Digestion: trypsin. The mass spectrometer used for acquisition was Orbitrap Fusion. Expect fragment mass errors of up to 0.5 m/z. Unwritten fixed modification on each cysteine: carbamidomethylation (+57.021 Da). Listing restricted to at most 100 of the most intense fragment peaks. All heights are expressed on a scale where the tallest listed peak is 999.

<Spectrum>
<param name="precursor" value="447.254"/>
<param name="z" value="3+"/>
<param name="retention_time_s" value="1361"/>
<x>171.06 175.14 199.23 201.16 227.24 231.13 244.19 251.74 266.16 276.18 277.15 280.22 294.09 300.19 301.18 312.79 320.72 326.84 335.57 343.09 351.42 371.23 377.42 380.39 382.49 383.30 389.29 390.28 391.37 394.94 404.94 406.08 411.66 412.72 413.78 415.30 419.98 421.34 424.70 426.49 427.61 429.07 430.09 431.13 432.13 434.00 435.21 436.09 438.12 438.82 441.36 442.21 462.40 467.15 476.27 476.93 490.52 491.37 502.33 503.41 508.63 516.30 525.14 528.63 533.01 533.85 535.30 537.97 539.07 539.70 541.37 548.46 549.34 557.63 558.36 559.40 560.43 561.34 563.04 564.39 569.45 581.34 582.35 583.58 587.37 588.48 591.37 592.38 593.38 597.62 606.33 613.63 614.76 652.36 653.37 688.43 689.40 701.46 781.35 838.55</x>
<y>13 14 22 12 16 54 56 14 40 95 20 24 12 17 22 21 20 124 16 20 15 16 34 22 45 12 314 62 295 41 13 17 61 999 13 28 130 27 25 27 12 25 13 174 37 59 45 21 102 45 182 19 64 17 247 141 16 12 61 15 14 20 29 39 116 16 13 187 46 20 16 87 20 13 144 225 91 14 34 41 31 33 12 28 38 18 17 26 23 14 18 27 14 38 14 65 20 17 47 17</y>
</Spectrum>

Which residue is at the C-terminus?
Arginine (R)

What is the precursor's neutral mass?
Result 1338.740 Da; calc: (m/z − 1.00728) × 3.

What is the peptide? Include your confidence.
#1 KHPAFAEGILTR, probability 0.99

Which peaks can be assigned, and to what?
y2 276.18 | y3 389.29 | y4 502.33 | y5 559.40 | y6 688.43 | y7(2+) 380.39 | y10(2+) 537.97 | b2 266.16 | b5 581.34 | b6 652.36 | b6(2+) 326.84 | b7 781.35 | b7(2+) 391.37 | b8(2+) 419.98 | b9(2+) 476.27 | b10(2+) 533.01 | parent-18(3+) 441.36 | y3 13C 390.28 | y4 13C 503.41 | y5 13C 560.43 | b5 13C 582.35 | b6 13C 653.37 | y6 13C 689.40

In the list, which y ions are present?
y2, y3, y4, y5, y6, y7 and y10.

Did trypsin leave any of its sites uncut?
1; cleavage was missed after K1.